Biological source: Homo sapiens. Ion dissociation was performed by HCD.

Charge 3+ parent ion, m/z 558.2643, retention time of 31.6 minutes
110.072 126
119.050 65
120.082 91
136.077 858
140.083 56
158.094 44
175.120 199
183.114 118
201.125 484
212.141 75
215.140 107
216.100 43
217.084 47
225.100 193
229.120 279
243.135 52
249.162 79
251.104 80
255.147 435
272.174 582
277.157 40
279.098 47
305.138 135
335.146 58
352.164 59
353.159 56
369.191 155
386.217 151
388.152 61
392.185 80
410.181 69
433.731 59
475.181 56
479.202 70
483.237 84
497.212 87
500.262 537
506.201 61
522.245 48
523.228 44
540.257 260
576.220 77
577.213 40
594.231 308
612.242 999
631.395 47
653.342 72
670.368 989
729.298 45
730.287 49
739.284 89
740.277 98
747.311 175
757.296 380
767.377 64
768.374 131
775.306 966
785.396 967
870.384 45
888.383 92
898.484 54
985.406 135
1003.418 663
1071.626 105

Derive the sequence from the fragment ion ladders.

With a charge of 3+, the precursor at m/z 558.2643 amounts to 1671.771 Da as a neutral molecule.

Stepping through the y ions from the C-terminus, beginning from water plus a proton (19.018):
y1 175.120: +156.102 = R
y2 272.174: +97.054 = P
y3 386.217: +114.043 = N
y4 500.262: +114.045 = N
y6 670.368: +170.106 = a gap that could be A + V, or G + L/I
y7 785.396: +115.028 = D
y8 898.484: +113.088 = L/I
The last y ion falls 774.29 short of MH+, which corresponds to residues left unassigned

b series, read from the N-terminus, beginning at a proton (1.007):
b2 225.100: +224.093 = a gap that could be H + S
b3 353.159: +128.059 = Q
b4 410.181: +57.022 = G
b5 497.212: +87.031 = S
b6 612.242: +115.030 = D
b7 775.306: +163.064 = Y
b8 888.383: +113.077 = L/I
b9 1003.418: +115.035 = D

Reading, N- to C-terminus: (224.093 Da)QGSDYLD(170.106 Da)NNPR (unresolved stretches are given as masses). L is written for L/I.

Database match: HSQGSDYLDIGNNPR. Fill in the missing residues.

HS weighs 224.091, for the gap of 224.093.
IG weighs 170.106, for the gap of 170.106.
Calculated mass 1671.760 Da; observed 1671.771 Da.

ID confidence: 0.99
Assigned peaks:
- y1, 175.120
- y2, 272.174
- y3, 386.217
- y4, 500.262
- y6, 670.368
- y7, 785.396
- y8, 898.484
- b2, 225.100
- b3, 353.159
- b4, 410.181
- b5, 497.212
- b6, 612.242
- b7, 775.306
- b7²⁺, 388.152
- b8, 888.383
- b9, 1003.418
- y1-NH3, 158.094
- y2-NH3, 255.147
- y3-NH3, 369.191
- y4-NH3, 483.237
- y5-NH3, 540.257
- y6-NH3, 653.342
- y7-NH3, 768.374
- b3-H2O, 335.146
- b5-H2O, 479.202
- b6-H2O, 594.231
- b7-H2O, 757.296
- b8-H2O, 870.384
- b9-H2O, 985.406
- a7, 747.311
- internal LD-CO, 201.125
- internal SQ, 216.100
- internal LD, 229.120
- internal YL-CO, 249.162
- internal DY-CO, 251.104
- internal YL, 277.157
- internal DY, 279.098
- internal DYL, 392.185
- Imm-H, 110.072
- Imm-Y, 136.077